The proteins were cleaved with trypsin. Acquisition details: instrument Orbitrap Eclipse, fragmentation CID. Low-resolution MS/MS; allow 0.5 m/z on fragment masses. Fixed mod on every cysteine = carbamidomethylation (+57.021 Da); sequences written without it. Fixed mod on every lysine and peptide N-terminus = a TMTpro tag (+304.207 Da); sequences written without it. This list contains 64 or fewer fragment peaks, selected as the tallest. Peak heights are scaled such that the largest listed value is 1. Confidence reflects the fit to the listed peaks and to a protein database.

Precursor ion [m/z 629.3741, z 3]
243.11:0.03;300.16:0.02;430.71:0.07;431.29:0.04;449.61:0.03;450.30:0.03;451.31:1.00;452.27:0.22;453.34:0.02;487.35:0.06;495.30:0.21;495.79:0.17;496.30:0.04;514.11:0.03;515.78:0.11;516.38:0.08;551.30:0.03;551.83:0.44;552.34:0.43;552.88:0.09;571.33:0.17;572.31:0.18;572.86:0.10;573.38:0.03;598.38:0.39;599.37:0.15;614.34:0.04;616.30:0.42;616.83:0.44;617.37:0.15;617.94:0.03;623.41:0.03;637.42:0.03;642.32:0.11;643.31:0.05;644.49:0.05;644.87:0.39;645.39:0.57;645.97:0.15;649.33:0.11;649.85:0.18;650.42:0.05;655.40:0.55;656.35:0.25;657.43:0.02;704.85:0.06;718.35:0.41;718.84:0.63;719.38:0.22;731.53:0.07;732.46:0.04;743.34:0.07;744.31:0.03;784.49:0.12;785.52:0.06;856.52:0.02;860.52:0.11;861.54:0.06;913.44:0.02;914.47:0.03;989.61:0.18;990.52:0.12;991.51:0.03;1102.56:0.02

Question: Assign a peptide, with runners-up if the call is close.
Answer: VLTIEELEGFK
Conf.: confident

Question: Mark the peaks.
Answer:
430.71,b5++
451.31,y1
452.27,y1 iso1
495.30,b6++
551.83,b7++
598.38,y2
599.37,y2 iso1
616.83,b8++
637.42,y3-H2O
644.87,b9++
655.40,y3
656.35,y3 iso1
718.84,b10++
731.53,b4
732.46,b4 iso1
784.49,y4
785.52,y4 iso1
860.52,b5
861.54,b5 iso1
989.61,b6
990.52,b6 iso1
1102.56,b7

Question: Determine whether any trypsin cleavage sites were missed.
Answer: No missed cleavages.

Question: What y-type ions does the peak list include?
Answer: y1, y2, y3 and y4.

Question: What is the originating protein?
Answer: Phenylalanine--tRNA ligase beta subunit (pheT, A0A291Q3X9), residues 53 to 63.

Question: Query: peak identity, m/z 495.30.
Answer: The ion at m/z 495.30 is b6++, corresponding to the first 6 residues (VLTIEE), charge 2+.